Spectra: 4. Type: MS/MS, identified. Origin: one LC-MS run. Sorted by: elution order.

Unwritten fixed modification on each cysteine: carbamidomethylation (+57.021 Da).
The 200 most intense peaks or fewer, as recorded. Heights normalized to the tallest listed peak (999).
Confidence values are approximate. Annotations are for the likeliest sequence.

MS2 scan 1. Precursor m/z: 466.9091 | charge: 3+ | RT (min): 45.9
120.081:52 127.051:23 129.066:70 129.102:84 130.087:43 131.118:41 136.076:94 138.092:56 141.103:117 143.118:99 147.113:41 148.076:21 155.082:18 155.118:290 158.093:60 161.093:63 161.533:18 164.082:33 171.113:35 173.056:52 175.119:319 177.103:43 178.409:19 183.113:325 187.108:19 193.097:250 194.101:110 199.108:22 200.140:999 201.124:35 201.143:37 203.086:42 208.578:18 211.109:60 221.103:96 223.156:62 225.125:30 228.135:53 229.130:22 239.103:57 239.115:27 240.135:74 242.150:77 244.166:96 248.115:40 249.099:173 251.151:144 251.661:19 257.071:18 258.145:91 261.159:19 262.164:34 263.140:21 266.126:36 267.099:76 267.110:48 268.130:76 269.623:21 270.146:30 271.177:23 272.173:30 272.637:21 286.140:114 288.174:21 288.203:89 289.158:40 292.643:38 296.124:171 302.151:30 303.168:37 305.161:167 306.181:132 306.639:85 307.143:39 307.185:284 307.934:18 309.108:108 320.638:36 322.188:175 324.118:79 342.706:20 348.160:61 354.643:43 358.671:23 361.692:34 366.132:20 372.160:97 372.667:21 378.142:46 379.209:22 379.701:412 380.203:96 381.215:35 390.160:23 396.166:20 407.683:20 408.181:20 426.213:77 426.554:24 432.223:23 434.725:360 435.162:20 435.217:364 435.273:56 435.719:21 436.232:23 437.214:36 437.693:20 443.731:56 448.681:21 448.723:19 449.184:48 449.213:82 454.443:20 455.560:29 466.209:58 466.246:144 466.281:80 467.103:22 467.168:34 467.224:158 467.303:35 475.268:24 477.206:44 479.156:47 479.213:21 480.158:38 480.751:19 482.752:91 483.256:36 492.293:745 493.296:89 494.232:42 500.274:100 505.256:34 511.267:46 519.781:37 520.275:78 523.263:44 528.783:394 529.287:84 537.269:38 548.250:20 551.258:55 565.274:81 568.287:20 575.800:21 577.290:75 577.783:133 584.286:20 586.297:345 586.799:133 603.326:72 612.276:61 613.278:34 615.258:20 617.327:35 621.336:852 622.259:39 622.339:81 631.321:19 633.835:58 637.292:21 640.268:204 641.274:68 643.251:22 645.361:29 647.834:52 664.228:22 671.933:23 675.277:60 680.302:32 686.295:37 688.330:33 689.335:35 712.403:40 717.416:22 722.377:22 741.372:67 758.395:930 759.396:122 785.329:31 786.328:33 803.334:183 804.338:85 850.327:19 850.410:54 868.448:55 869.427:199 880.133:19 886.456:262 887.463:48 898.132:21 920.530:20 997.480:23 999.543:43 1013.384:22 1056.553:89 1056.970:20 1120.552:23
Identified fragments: 175.119 [y1], 322.188 [y2], 435.273 [y3], 492.293 [y4], 621.336 [y5], 758.395 [y6], 379.701 [y6++], 886.456 [y7], 443.731 [y7++], 999.543 [y8], 500.274 [y8++], 1056.553 [y9], 528.783 [y9++], 586.297 [y10++], 228.135 [b2], 158.093 [y1-NH3], 305.161 [y2-NH3], 475.268 [y4-NH3], 603.326 [y5-H2O], 741.372 [y6-NH3], 868.448 [y7-H2O], 869.427 [y7-NH3], 434.725 [y7-H2O++], 435.217 [y7-NH3++], 519.781 [y9-H2O++], 520.275 [y9-NH3++], 577.290 [y10-H2O++], 577.783 [y10-NH3++], 633.835 [y11-H2O++], 211.109 [b2-NH3], 200.140 [a2], 143.118 [internal GL-CO], 171.113 [internal GL], 173.056 [internal N[+0.9840]G], 239.115 [internal HE-CO], 242.150 [internal LQ], 249.099 [internal HE-H2O], 261.159 [internal IF], 266.126 [internal QH], 267.110 [internal HE], 286.140 [internal LN[+0.9840]G], 379.209 [internal LQH], 436.232 [internal GLQH], 437.214 [internal HEGI], 120.081 [imm. F], 201.143 [a2 13C], 380.203 [y6++ 13C], 435.719 [y7-NH3++ 13C], 493.296 [y4 13C], 529.287 [y9++ 13C], 586.799 [y10++ 13C], 622.339 [y5 13C], 759.396 [y6 13C], 887.463 [y7 13C]
Best hit: NLN[+0.9840]GLQHEGIFR
Confidence: 0.99
Mods: deamidation on N3 | Explained intensity: 54% | Taxon: Homo sapiens

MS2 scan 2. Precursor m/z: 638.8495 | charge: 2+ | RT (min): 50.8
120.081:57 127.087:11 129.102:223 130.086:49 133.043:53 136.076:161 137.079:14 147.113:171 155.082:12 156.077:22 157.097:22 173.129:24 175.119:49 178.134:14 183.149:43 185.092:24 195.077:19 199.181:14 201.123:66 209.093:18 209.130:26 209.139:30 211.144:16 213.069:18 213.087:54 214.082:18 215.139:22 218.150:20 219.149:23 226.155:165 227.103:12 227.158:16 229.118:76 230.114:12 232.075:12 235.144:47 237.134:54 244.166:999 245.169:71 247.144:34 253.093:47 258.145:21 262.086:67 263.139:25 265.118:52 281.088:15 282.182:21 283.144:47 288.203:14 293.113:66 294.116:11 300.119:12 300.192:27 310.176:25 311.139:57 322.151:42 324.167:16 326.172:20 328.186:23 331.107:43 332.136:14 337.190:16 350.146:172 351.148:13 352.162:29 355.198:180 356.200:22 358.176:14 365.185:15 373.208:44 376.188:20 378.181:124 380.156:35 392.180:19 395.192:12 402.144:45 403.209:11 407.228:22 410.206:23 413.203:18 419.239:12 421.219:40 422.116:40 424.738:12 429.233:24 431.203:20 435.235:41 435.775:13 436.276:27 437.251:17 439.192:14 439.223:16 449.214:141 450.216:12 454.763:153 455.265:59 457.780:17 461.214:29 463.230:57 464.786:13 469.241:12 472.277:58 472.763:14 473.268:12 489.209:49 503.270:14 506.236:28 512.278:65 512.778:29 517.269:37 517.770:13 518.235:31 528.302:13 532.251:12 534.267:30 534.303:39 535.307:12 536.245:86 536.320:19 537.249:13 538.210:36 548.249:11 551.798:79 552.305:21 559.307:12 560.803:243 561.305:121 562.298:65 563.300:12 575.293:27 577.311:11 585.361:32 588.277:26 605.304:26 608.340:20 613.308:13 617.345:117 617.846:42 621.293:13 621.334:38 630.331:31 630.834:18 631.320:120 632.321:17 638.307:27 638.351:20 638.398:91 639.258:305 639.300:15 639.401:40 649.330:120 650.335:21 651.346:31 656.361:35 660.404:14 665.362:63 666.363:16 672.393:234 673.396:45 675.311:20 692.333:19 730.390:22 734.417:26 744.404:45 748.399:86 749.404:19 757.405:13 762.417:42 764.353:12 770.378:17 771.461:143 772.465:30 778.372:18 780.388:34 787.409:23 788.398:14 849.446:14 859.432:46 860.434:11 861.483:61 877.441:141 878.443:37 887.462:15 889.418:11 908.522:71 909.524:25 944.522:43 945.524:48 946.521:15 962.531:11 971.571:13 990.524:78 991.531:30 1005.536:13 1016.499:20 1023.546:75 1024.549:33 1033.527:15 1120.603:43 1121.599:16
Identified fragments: 147.113 [y1], 244.166 [y2], 373.208 [y3], 472.277 [y4], 585.361 [y5], 672.393 [y6], 771.461 [y7], 908.522 [y8], 454.763 [y8++], 1023.546 [y9], 512.278 [y9++], 1120.603 [y10], 560.803 [y10++], 157.097 [b1], 506.236 [b4], 605.304 [b5], 692.333 [b6], 1033.527 [b9], 517.269 [b9++], 130.086 [y1-NH3], 355.198 [y3-H2O], 328.186 [y6-NH3++], 1005.536 [y9-H2O], 503.270 [y9-H2O++], 551.798 [y10-H2O++], 787.409 [b7-H2O], 129.102 [a1], 226.155 [a2], 577.311 [a5], 630.331 [precursor-NH3++], 173.129 [internal SI-CO], 185.092 [internal PD-CO], 201.123 [internal SI], 209.093 [internal EP-H2O], 209.139 [internal HV-CO], 213.087 [internal PD], 227.103 [internal EP], 229.118 [internal VE], 237.134 [internal HV], 253.093 [internal DH], 282.182 [internal VSI-H2O], 300.192 [internal VSI], 324.167 [internal HVS], 326.172 [internal VEP], 350.146 [internal PDH], 352.162 [internal DHV], 429.233 [internal SIVE], 437.251 [internal HVSI], 439.192 [internal DHVS], 449.214 [internal PDHV], 536.245 [internal PDHVS], 649.330 [internal PDHVSI], 227.158 [a2 13C], 245.169 [y2 13C], 351.148 [internal PDH 13C], 356.200 [y3-H2O 13C], 450.216 [internal PDHV 13C], 455.265 [y8++ 13C], 512.778 [y9++ 13C], 517.770 [b9++ 13C], 537.249 [internal PDHVS 13C], 552.305 [y10-H2O++ 13C], 561.305 [y10++ 13C], 630.834 [precursor-NH3++ 13C], 650.335 [internal PDHVSI 13C], 673.396 [y6 13C], 772.465 [y7 13C], 909.524 [y8 13C], 1024.549 [y9 13C], 1121.599 [y10 13C]
Best hit: [+43.0058]-LPDHVSIVEPK
Confidence: 0.99
Mods: carbamylation on the N-terminus | Explained intensity: 53% | Taxon: Homo sapiens

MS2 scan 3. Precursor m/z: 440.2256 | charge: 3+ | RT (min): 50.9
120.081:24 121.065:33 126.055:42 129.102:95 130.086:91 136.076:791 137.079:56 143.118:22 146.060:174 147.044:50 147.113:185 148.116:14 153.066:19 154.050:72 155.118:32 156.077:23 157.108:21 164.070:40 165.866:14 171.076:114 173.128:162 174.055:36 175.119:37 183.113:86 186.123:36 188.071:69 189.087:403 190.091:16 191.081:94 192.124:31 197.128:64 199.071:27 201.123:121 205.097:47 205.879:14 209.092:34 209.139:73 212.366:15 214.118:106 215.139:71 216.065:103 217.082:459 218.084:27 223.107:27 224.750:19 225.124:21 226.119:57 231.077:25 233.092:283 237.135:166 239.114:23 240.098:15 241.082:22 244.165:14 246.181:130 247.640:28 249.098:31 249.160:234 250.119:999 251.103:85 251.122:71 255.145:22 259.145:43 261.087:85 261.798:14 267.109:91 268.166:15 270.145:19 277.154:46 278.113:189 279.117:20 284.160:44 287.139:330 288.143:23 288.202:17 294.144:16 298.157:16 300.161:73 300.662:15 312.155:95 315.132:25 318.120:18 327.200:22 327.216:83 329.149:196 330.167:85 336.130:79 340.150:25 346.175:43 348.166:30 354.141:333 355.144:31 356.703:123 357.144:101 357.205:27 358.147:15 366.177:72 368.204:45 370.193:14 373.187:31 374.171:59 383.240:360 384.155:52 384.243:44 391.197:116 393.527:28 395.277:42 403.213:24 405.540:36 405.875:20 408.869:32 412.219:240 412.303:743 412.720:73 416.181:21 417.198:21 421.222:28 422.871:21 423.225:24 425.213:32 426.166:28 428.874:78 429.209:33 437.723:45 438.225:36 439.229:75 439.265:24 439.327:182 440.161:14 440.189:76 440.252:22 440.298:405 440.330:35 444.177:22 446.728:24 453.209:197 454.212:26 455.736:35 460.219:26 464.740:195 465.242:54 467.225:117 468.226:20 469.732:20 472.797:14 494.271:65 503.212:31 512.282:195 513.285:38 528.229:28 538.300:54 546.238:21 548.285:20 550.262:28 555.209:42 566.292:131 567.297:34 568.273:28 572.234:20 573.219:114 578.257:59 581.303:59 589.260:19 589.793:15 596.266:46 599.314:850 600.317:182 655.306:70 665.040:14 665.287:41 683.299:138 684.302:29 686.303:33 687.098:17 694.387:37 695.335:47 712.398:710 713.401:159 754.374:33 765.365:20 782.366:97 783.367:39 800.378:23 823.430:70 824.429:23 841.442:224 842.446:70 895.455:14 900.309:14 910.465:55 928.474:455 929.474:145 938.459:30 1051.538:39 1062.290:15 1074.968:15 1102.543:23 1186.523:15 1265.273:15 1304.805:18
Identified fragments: 147.113 [y1], 246.181 [y2], 383.240 [y3], 192.124 [y3++], 512.282 [y4], 599.314 [y5], 300.161 [y5++], 712.398 [y6], 356.703 [y6++], 841.442 [y7], 421.222 [y7++], 928.474 [y8], 464.740 [y8++], 278.113 [b2], 391.197 [b3], 129.102 [y1-H2O], 130.086 [y1-NH3], 494.271 [y4-H2O], 247.640 [y4-H2O++], 581.303 [y5-H2O], 694.387 [y6-H2O], 823.430 [y7-H2O], 412.219 [y7-H2O++], 910.465 [y8-H2O], 455.736 [y8-H2O++], 261.087 [b2-NH3], 373.187 [b3-H2O], 374.171 [b3-NH3], 460.219 [b4-H2O], 589.260 [b5-H2O], 250.119 [a2], 173.128 [internal LS-CO], 183.113 [internal LS-H2O], 189.087 [internal SE-CO], 199.071 [internal SE-H2O], 201.123 [internal LS], 209.139 [internal HV-CO], 217.082 [internal SE], 237.135 [internal HV], 239.114 [internal EH-CO], 249.098 [internal EH-H2O], 249.160 [internal YL-CO], 267.109 [internal EH], 277.154 [internal YL], 312.155 [internal LSE-H2O], 330.167 [internal LSE], 336.130 [internal SEH-H2O], 348.166 [internal EHV-H2O], 354.141 [internal SEH], 366.177 [internal EHV], 417.198 [internal SELS], 453.209 [internal SEHV], 467.225 [internal LSEH], 136.076 [imm. Y], 137.079 [imm. Y 13C], 148.116 [y1 13C], 190.091 [internal SE-CO 13C], 218.084 [internal SE 13C], 251.122 [a2 13C], 279.117 [b2 13C], 300.662 [y5++ 13C], 355.144 [internal SEH 13C], 357.205 [y6++ 13C], 384.243 [y3 13C], 412.720 [y7-H2O++ 13C], 454.212 [internal SEHV 13C], 465.242 [y8++ 13C], 468.226 [internal LSEH 13C], 513.285 [y4 13C], 600.317 [y5 13C], 713.401 [y6 13C], 824.429 [y7-H2O 13C], 842.446 [y7 13C], 929.474 [y8 13C]
Best hit: NYLSELSEHVK
Confidence: 0.99
Mods: none | Explained intensity: 61% | Taxon: Homo sapiens

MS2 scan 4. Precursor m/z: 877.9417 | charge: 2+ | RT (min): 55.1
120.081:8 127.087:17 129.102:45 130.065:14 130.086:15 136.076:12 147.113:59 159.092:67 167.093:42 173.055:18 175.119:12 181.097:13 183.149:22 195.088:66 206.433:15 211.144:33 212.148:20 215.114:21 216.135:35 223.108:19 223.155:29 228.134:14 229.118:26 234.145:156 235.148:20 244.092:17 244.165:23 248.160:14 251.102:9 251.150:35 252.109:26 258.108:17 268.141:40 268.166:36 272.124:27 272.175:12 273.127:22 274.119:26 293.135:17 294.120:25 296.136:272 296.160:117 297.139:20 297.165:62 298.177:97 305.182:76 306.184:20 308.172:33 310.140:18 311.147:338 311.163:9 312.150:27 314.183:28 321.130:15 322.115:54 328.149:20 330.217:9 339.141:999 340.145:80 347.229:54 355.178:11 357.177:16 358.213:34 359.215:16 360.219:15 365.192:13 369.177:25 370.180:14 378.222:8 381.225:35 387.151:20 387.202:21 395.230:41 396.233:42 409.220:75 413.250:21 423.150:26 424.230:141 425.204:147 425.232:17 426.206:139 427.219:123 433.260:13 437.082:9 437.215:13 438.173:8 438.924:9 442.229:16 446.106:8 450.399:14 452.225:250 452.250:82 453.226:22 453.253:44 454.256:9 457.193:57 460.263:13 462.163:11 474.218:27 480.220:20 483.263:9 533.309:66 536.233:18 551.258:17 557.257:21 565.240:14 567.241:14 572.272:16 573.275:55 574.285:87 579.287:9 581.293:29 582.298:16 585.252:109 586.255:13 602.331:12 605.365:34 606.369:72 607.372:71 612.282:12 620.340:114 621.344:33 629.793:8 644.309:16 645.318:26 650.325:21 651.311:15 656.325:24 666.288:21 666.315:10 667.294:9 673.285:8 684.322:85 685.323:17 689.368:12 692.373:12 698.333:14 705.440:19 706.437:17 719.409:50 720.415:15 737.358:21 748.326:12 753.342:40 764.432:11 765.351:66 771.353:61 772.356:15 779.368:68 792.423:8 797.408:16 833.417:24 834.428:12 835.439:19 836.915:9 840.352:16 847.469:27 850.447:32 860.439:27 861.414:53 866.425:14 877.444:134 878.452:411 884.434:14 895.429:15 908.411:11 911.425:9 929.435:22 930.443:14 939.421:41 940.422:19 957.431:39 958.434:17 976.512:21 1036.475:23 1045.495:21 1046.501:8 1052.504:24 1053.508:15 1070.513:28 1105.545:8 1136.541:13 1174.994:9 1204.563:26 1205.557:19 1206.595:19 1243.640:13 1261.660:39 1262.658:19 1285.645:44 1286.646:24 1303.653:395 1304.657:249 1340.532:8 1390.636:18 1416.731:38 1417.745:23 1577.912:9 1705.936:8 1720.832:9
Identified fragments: 147.113 [y1], 234.145 [y2], 347.229 [y3], 533.309 [y4], 620.340 [y5], 719.409 [y6], 847.469 [y7], 976.512 [y8], 1105.545 [y9], 1206.595 [y10], 1303.653 [y11], 1416.731 [y12], 339.141 [b3], 452.225 [b4], 650.325 [b6], 779.368 [b7], 908.411 [b8], 1036.475 [b9], 129.102 [y1-H2O], 130.086 [y1-NH3], 216.135 [y2-H2O], 602.331 [y5-H2O], 1285.645 [y11-H2O], 321.130 [b3-H2O], 1204.563 [b11-H2O], 1390.636 [b12-H2O], 311.147 [a3], 424.230 [a4], 167.093 [internal GH-CO], 183.149 [internal IP-CO], 195.088 [internal GH], 211.144 [internal IP], 223.155 [internal HI-CO], 228.134 [internal QV], 251.150 [internal HI], 258.108 [internal EQ], 274.119 [internal SW], 308.172 [internal GHI], 310.140 [internal PTE-H2O], 328.149 [internal PTE], 357.177 [internal EQV], 387.151 [internal EEQ], 387.202 [internal SWL], 457.193 [internal PTEE], 585.252 [internal PTEEQ], 684.322 [internal PTEEQV], 159.092 [imm. W], 235.148 [y2 13C], 312.150 [a3 13C], 340.145 [b3 13C], 425.232 [a4 13C], 453.226 [b4 13C], 586.255 [internal PTEEQ 13C], 621.344 [y5 13C], 685.323 [internal PTEEQV 13C], 720.415 [y6 13C], 1205.557 [b11-H2O 13C], 1286.646 [y11-H2O 13C], 1304.657 [y11 13C], 1417.745 [y12 13C]
Best hit: [+43.0058]-TGHIPTEEQVSWLSK
Confidence: 0.99
Mods: carbamylation on the N-terminus | Explained intensity: 50% | Taxon: Homo sapiens

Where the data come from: Species of origin: Homo sapiens. Fragmentation by HCD.